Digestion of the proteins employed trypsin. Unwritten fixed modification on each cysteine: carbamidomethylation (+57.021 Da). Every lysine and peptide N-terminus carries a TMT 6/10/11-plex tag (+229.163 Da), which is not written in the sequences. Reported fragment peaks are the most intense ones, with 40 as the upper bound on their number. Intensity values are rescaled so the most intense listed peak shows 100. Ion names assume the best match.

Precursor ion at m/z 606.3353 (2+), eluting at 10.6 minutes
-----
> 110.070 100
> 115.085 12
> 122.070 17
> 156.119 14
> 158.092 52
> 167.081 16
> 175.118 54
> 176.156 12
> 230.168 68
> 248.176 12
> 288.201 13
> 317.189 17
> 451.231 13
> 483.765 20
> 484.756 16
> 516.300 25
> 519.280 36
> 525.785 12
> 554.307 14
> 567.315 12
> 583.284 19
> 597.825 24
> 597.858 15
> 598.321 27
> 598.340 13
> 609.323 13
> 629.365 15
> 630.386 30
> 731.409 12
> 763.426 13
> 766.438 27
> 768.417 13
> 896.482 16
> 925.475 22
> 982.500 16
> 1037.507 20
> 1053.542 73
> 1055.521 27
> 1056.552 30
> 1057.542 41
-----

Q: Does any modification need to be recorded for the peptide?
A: No, there is none to report.

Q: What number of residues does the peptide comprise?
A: Its length is 10 residues.

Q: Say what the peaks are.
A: 175.118 is y1 +R, 317.189 is y3 +AA, 583.284 is y5 +HE, 925.475 is y9, 516.300 is b4, 766.438 is b6 +LH, 483.765 is b8++ +EA, 519.280 is b9++ +A, 158.092 is y1-NH3, 597.825 is parent-NH3++, 110.070 is imm. H, 230.168 is cleaved tag

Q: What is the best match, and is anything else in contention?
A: GGTALHEAAR
Match confidence: very high

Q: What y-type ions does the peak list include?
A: y1, y3, y5 and y9.

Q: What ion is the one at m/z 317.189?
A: m/z 317.189 is due to y3, that is, the last 3 residues (AAR), charge 1+.